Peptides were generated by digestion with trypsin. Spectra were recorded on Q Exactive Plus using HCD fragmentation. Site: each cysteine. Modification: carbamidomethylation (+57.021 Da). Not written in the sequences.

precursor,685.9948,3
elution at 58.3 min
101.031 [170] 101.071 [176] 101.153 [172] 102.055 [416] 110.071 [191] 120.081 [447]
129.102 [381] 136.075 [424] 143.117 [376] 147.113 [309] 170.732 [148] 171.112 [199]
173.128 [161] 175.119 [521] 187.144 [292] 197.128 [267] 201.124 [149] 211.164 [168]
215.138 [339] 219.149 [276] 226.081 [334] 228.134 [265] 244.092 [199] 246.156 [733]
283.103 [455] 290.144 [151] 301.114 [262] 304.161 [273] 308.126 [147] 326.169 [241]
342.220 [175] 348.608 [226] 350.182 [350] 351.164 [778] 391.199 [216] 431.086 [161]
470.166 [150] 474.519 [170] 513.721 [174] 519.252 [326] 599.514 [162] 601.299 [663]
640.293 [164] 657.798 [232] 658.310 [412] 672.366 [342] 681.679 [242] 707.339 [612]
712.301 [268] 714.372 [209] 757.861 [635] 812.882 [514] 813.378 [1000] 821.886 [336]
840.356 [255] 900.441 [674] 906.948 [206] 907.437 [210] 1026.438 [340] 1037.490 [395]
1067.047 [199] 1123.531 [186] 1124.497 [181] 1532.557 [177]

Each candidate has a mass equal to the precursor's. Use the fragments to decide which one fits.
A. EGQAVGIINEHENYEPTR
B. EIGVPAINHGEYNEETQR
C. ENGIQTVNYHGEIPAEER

C
Matched b and y ion counts: 2 for A, 2 for B and 14 for C.

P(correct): 99%
Annotation: 175.119 [y1], 304.161 [y2], 601.299 [y5], 714.372 [y6], 900.441 [y8], 1037.490 [y9], 519.252 [y9^2+], 657.798 [y11^2+], 707.339 [y12^2+], 757.861 [y13^2+], 821.886 [y14^2+], 906.948 [y16^2+], 244.092 [b2], 301.114 [b3], 812.882 [y14-H2O^2+], 813.378 [y14-NH3^2+], 226.081 [b2-H2O], 283.103 [b3-H2O], 102.055 [a1], 143.117 [int(GI-CO)], 171.112 [int(GI)], 173.128 [int(TV-CO)], 201.124 [int(TV)], 101.071 [imm Q], 110.071 [imm H], 136.075 [imm Y]